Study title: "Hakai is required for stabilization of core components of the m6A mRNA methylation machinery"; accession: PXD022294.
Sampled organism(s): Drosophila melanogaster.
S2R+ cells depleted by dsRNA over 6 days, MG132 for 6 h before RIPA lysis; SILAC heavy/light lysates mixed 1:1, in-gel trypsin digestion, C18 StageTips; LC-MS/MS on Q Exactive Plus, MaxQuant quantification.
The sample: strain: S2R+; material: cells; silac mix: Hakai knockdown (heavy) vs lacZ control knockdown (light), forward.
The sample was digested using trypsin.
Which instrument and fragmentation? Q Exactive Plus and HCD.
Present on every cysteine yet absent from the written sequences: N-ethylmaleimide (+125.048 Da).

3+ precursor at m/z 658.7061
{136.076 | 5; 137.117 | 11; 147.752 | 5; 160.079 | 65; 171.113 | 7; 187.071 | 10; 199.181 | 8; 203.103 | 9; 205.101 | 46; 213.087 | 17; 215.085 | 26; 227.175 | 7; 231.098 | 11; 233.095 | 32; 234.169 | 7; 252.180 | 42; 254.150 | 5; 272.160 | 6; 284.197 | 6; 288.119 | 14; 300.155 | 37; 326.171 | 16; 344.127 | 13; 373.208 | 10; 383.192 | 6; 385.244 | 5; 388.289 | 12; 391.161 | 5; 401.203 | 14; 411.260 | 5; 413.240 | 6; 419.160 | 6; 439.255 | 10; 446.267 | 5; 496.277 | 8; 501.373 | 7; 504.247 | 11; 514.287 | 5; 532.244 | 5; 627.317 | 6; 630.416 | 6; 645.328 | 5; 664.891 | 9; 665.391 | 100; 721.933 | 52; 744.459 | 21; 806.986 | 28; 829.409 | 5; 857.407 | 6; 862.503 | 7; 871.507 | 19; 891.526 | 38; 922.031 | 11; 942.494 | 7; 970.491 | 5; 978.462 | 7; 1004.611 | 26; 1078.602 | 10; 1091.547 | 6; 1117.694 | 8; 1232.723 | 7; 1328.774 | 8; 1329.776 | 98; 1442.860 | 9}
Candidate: MTEGILPDILFNELK(+8.01)PK(+8.01) - 99%
Modified residues: a heavy SILAC label on K15 and a heavy SILAC label on K17
Formula: C78[13C]12H148N16[15N]4O26S
Mass error: +4.4 ppm
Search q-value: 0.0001
Precursor neutral mass: 1973.096 Da
Peak annotations:
ion	m/z
y1-H2O	137.117
internal GI	171.113
internal EG	187.071
internal IL-CO	199.181
internal TE-CO	203.103
a2	205.101
internal PD	213.087
b2-H2O	215.085
internal IL	227.175
internal TE	231.098
b2	233.095
y2-H2O	234.169
y2	252.180
internal GIL	284.197
internal TEG	288.119
internal EGI	300.155
internal LPD	326.171
b3-H2O	344.127
y3	388.289
a4	391.161
internal TEGI	401.203
internal EGIL	413.240
b4	419.160
internal ILPD	439.255
y7++	446.267
y4	501.373
a5	504.247
b5	532.244
b6-H2O	627.317
y5	630.416
b6	645.328
y11++	665.391
y12++	721.933
y6	744.459
y14++	806.986
a8	829.409
b8	857.407
y15-H2O++	862.503
y15++	871.507
y7	891.526
y16++	922.031
a9	942.494
b9	970.491
y8	1004.611
y9	1117.694
y10	1232.723
y11	1329.776
y12	1442.860